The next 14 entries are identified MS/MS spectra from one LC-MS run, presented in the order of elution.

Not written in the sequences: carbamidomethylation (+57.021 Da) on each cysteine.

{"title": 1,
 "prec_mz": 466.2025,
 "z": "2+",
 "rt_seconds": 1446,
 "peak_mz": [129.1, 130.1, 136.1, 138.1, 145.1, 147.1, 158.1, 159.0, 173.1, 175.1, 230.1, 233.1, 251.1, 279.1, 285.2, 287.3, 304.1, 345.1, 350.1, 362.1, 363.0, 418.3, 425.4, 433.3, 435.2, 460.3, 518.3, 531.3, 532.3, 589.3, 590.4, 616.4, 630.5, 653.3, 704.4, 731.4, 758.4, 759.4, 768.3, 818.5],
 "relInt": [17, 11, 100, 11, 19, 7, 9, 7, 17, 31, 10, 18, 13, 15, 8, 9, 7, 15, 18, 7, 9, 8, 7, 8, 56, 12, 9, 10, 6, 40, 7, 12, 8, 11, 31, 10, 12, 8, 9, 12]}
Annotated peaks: 158.1 is y1-NH3, 175.1 is y1, 251.1 is a2, 279.1 is b2, 350.1 is b3, 418.3 is y3-NH3, 435.2 is y3, 653.3 is y5, 768.3 is y6
Ranked matches:
1) YDAM[+15.9949]PYR (high)
PTMs: oxidation on M4 | From protein: Oxidoreductase, aldo/keto reductase family (MSMEI_6564, I7FNY1) | Protein's organism: Mycolicibacterium smegmatis | Measured neutral mass: 930.390 Da

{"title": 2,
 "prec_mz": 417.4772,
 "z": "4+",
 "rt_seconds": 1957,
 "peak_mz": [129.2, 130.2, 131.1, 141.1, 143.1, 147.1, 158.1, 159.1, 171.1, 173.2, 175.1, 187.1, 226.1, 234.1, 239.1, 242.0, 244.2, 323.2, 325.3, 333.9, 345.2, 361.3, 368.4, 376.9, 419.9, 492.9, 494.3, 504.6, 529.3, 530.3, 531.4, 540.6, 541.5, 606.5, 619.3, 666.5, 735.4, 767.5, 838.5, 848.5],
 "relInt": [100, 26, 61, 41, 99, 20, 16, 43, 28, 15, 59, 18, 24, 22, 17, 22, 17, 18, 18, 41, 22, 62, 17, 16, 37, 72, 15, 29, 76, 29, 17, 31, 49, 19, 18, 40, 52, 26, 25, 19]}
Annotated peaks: 131.1 is a2, 141.1 is b2-H2O, 158.1 is y1-NH3, 159.1 is b2, 173.2 is y3^2 or b4^2, 175.1 is y1, 333.9 is y6^2, 345.2 is y3, 419.9 is y8^2, 529.3 is y5, 530.3 is y5 isotope, 540.6 is y11^2, 666.5 is y6, 767.5 is y7, 838.5 is y8
Ranked matches:
1) GTADDKAGIATHLAAVR (high)
PTMs: none | Measured neutral mass: 1665.880 Da

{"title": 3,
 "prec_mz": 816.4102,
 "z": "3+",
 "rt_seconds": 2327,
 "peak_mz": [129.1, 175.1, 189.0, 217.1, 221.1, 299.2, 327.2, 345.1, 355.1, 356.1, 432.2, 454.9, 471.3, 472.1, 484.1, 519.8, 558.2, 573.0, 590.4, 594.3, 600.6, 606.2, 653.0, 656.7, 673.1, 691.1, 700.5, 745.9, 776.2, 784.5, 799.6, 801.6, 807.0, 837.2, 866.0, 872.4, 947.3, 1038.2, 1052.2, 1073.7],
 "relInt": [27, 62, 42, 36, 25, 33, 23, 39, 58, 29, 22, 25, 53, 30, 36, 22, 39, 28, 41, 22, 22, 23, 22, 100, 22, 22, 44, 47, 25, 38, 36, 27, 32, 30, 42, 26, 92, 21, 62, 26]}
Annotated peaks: 175.1 is y1, 189.0 is a2, 217.1 is b2, 327.2 is b3-H2O, 345.1 is b3, 471.3 is y4, 700.5 is y6, 801.6 is y15^2, 837.2 is y16^2, 947.3 is y18^2, 1052.2 is y20^2
Ranked matches:
1) SEQPIYGAANTSQSVVDTKPAQR (fairly high)
PTMs: none | From protein: 3-methyl-2-oxobutanoate hydroxymethyltransferase (panB, A0R087) | Protein's organism: Mycolicibacterium smegmatis | Measured neutral mass: 2446.209 Da

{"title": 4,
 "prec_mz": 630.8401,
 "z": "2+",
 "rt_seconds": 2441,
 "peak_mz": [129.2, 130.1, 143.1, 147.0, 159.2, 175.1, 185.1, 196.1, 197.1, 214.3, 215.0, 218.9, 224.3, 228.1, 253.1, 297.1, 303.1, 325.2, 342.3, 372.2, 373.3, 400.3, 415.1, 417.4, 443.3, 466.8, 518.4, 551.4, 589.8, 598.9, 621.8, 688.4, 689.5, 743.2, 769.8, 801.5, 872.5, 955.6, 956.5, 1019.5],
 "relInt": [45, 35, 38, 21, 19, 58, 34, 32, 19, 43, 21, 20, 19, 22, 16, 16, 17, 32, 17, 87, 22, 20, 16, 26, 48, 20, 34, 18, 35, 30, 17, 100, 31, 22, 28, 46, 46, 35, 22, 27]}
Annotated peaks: 175.1 is y1, 214.3 is a2, 224.3 is b2-H2O, 303.1 is y2, 372.2 is b3-NH3, 373.3 is b3-NH3 isotope, 400.3 is y3-NH3, 417.4 is y3, 443.3 is b4-NH3, 518.4 is y4, 621.8 is p-H2O^2, 688.4 is y6, 689.5 is y6 isotope, 801.5 is y7, 872.5 is y8, 1019.5 is y9
Ranked matches:
1) QIM[+15.9949]ALGITNQR (high)
PTMs: oxidation on M3 | From protein: Glycerol kinase (glpK, A0R726) | Protein's organism: Mycolicibacterium smegmatis | Measured neutral mass: 1259.666 Da

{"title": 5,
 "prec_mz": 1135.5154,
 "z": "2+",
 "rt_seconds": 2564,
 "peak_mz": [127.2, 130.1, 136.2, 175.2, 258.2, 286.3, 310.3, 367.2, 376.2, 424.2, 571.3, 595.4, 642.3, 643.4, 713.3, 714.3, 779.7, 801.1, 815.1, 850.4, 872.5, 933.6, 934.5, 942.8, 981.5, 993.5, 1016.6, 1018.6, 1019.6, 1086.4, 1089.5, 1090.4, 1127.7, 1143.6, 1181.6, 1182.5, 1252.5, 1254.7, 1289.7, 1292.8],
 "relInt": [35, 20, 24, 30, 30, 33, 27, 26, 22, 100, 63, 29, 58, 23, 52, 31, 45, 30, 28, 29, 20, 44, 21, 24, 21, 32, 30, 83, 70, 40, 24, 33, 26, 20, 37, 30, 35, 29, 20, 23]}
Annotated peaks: 130.1 is y1-NH3, 136.2 is Y immonium, 258.2 is a2, 286.3 is b2, 310.3 is y2, 367.2 is y3, 424.2 is y4, 571.3 is y5, 642.3 is y6, 643.4 is y6 isotope, 713.3 is y7, 714.3 is y7 isotope, 815.1 is b13^2, 850.4 is y8, 1018.6 is y10, 1086.4 is y18^2, 1089.5 is b8, 1181.6 is y11, 1182.5 is y11 isotope, 1252.5 is b9
Ranked matches:
1) VWTNCYHQYPAHAAFGGYK (high)
PTMs: only the fixed ones | Measured neutral mass: 2269.016 Da

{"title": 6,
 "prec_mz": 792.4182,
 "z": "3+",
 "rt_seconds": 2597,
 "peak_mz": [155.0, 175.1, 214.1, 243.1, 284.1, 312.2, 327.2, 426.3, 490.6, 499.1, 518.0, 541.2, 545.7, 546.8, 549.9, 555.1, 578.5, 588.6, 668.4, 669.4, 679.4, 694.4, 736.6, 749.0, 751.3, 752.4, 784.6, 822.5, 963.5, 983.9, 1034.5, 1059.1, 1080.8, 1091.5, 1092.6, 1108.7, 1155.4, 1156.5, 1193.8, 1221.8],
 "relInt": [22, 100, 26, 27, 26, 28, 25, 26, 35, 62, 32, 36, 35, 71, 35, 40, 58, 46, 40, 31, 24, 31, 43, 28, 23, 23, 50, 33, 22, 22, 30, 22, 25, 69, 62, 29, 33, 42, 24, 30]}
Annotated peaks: 175.1 is y1, 214.1 is a2 or y3^2, 312.2 is y2, 426.3 is y3, 490.6 is b8^2, 549.9 is y9^2, 578.5 is y10^2, 668.4 is y5, 736.6 is b13-H2O^2, 749.0 is y19-H2O^3, 1155.4 is y10
Ranked matches:
1) LKRPWLANQIGPDAM[+15.9949]ELNHR (fairly high)
PTMs: oxidation on M15 | From protein: Glycolate oxidase FAD-linked subunit (MSMEI_4909, I7FRG0) | Protein's organism: Mycolicibacterium smegmatis | Measured neutral mass: 2374.233 Da

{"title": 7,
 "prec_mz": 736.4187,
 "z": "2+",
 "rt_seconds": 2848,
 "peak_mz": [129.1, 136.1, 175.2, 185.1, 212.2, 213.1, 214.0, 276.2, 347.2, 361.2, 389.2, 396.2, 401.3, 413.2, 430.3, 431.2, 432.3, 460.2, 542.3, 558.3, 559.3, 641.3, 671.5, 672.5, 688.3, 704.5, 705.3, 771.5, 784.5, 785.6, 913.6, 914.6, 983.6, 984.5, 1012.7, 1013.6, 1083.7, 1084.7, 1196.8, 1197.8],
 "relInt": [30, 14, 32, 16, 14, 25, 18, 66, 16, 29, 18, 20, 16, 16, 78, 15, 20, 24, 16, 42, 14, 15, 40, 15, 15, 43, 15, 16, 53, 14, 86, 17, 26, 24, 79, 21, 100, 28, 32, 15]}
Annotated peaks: 129.1 is b2, 175.2 is y1, 276.2 is y2 or b3, 361.2 is a4, 389.2 is b4, 413.2 is y4-NH3, 430.3 is y4, 431.2 is y4 isotope, 432.3 is a5, 460.2 is b5, 542.3 is y10^2 or b6-NH3, 558.3 is y5, 671.5 is y6, 672.5 is y6 isotope, 688.3 is b7, 784.5 is y7, 785.6 is y7 isotope, 913.6 is y8, 914.6 is b9, 1012.7 is y9, 1013.6 is y9 isotope, 1083.7 is y10, 1084.7 is y10 isotope, 1196.8 is y11, 1197.8 is y11 isotope
Ranked matches:
1) GAM[+15.9949]IAVELIKPGTR (high)
PTMs: oxidation on M3 | From protein: (S)-3-amino-2-methylpropionate transaminase (gabT, A0R6V5) | Protein's organism: Mycolicibacterium smegmatis | Measured neutral mass: 1470.823 Da

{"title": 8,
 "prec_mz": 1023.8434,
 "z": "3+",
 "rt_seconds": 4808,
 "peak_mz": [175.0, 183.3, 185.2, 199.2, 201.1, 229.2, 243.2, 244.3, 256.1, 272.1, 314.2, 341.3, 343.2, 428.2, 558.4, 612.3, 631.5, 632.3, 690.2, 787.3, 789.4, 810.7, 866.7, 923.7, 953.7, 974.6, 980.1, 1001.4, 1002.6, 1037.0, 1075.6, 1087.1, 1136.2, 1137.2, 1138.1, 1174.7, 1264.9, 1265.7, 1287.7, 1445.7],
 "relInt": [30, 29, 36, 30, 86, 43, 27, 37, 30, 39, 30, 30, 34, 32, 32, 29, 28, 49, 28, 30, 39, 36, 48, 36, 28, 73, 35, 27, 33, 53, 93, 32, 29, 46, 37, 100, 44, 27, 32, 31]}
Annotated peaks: 175.0 is y1, 201.1 is a2, 229.2 is b2, 314.2 is a3, 866.7 is y15^2, 923.7 is y16^2, 953.7 is b19^2, 980.1 is y17^2, 1037.0 is y18^2, 1136.2 is y20^2, 1264.9 is y23^2
Ranked matches:
1) EVIEAGAQTVLLNPTGVDVAEDREQMER (fairly high)
PTMs: none | Measured neutral mass: 3068.508 Da

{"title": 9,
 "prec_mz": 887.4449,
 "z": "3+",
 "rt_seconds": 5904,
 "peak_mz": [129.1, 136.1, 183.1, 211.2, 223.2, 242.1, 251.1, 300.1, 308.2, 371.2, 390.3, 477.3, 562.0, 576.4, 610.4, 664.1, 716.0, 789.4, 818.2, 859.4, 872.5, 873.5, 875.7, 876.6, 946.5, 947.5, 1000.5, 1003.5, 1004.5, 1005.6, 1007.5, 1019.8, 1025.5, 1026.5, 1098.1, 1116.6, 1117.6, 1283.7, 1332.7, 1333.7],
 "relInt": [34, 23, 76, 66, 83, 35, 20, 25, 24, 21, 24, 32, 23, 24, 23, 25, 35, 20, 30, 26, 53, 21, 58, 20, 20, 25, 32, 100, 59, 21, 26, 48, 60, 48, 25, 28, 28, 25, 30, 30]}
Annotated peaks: 136.1 is Y immonium, 223.2 is a2, 251.1 is b2, 390.3 is y3, 789.4 is y14^2, 872.5 is y8, 873.5 is y8 isotope, 1000.5 is y9, 1019.8 is y18^2, 1098.1 is y20^2
Ranked matches:
1) SYDTGVAEFLDLSYVKPNTLGNTR (fairly high)
PTMs: none | Measured neutral mass: 2659.313 Da

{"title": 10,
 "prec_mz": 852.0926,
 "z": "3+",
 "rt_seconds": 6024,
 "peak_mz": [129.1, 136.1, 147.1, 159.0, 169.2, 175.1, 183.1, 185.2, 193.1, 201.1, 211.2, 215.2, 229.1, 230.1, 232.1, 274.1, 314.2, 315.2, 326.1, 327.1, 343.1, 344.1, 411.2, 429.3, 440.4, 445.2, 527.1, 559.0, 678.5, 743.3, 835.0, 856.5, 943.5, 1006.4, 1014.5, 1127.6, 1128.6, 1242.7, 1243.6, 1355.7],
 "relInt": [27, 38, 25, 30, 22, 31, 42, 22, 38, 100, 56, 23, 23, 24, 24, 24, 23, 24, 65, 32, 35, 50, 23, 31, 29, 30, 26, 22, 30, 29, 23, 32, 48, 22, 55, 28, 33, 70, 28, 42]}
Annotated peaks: 175.1 is y1, 201.1 is a2, 211.2 is b2-H2O, 229.1 is b2, 274.1 is y2, 326.1 is b3-H2O, 344.1 is b3, 678.5 is y13^2, 835.0 is y16^2, 856.5 is y8, 943.5 is y9, 1006.4 is y20^2, 1014.5 is y10, 1127.6 is y11, 1242.7 is y12, 1243.6 is y12 isotope, 1355.7 is y13
Ranked matches:
1) EVDLSGADVDVVIDLASGEHSATVR (high)
PTMs: none | From protein: Arginine biosynthesis bifunctional protein ArgJ (argJ, A0QYT1) | Protein's organism: Mycolicibacterium smegmatis | Measured neutral mass: 2553.256 Da

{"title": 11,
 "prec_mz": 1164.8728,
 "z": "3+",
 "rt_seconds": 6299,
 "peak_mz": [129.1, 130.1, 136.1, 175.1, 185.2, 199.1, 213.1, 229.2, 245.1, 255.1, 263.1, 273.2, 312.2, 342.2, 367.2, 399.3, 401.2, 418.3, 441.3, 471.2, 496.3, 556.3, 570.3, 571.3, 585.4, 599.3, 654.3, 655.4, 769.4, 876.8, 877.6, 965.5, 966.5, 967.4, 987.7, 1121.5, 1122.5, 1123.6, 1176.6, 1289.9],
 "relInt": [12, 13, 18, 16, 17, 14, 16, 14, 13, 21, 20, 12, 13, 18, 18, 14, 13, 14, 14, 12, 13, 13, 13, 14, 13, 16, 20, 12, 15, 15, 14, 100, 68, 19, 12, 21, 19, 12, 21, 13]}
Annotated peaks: 129.1 is y1-H2O, 130.1 is y1-NH3, 136.1 is Y immonium, 245.1 is a3, 255.1 is b3-H2O, 273.2 is b3, 367.2 is y3, 418.3 is b4-H2O, 496.3 is y4, 571.3 is a5, 599.3 is b5, 654.3 is y6, 769.4 is y7, 965.5 is y9, 966.5 is y9 isotope, 1121.5 is y11
Ranked matches:
1) NGTYYVLEKFEDIVM[+15.9949]DSSTYGVPVDSAEGYK (fairly high)
PTMs: oxidation on M15 | Measured neutral mass: 3491.597 Da

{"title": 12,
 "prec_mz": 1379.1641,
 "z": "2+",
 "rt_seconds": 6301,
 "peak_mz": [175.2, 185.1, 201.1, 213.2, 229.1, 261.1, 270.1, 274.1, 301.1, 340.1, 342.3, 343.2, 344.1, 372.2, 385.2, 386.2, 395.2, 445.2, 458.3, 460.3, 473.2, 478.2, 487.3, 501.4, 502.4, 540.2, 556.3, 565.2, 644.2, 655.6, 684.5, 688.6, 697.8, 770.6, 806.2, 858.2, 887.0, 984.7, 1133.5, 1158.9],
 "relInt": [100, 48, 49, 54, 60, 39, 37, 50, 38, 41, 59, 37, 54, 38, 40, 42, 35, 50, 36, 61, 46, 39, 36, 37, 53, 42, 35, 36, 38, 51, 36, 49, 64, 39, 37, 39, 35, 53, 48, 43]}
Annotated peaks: 175.2 is y1, 185.1 is b2, 274.1 is y2, 460.3 is y3, 688.6 is y5
Ranked matches:
1) LAADFWHGLFGHSVTWEDIDWVR (fairly high)
PTMs: none | From protein: L-lactate 2-monooxygenase (MSMEI_3870, I7FNP4) | Protein's organism: Mycolicibacterium smegmatis | Measured neutral mass: 2756.314 Da

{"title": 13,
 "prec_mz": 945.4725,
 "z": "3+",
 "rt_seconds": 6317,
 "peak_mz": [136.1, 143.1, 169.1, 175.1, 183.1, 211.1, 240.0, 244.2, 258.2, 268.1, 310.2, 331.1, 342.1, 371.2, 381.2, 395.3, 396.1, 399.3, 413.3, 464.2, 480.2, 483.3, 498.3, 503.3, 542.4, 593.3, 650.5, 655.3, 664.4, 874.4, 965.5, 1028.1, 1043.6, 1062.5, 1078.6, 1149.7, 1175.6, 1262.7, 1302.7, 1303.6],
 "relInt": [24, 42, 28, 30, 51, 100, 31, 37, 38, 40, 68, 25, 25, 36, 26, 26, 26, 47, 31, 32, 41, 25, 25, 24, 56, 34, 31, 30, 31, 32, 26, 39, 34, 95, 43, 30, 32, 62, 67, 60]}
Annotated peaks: 175.1 is y1, 258.2 is a3, 268.1 is b3-H2O, 381.2 is b4-H2O, 395.3 is y3-H2O, 399.3 is b4, 413.3 is y3, 498.3 is b5, 542.4 is y4, 655.3 is y5, 1043.6 is y9, 1302.7 is y12, 1303.6 is y12 isotope
Ranked matches:
1) STPLVLGIGDGEM[+15.9949]FVGSDVAAFIEHTR (fairly high)
PTMs: oxidation on M13 | From protein: Glutamine--fructose-6-phosphate aminotransferase [isomerizing] (glmS, O68956) | Protein's organism: Mycolicibacterium smegmatis | Measured neutral mass: 2833.396 Da

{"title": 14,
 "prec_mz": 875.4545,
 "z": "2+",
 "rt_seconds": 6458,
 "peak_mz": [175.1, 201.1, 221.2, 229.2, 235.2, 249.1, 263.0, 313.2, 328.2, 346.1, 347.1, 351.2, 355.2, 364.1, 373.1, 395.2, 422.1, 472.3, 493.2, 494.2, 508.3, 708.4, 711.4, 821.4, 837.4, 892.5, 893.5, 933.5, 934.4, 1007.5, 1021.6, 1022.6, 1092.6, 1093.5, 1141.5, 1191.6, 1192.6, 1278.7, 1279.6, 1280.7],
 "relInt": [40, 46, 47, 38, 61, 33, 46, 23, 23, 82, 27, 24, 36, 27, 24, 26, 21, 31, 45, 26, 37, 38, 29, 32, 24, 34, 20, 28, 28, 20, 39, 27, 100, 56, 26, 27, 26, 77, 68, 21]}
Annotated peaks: 175.1 is y1, 201.1 is a2, 229.2 is b2, 355.2 is b4-H2O, 373.1 is b4, 395.2 is y3, 472.3 is b5, 508.3 is y4, 708.4 is y6, 711.4 is b8-H2O, 821.4 is y7, 892.5 is y8, 893.5 is y8 isotope, 1021.6 is y9, 1022.6 is y9 isotope, 1092.6 is y10, 1093.5 is y10 isotope, 1191.6 is y11, 1278.7 is y12, 1279.6 is y12 isotope
Ranked matches:
1) DLSGVSVAEALAEIGYR (high)
PTMs: none | From protein: N-carbamoyl-L-amino acid amidohydrolase (MSMEG_0819, A0QQN5) | Protein's organism: Mycolicibacterium smegmatis | Measured neutral mass: 1748.894 Da

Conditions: The sample originates from Mycolicibacterium smegmatis. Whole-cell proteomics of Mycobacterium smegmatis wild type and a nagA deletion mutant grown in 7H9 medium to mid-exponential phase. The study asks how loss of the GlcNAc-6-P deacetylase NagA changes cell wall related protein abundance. Cleaved with trypsin. Acquisition was done on Orbitrap Fusion. The fragment scans are low resolution (about ±0.5 m/z).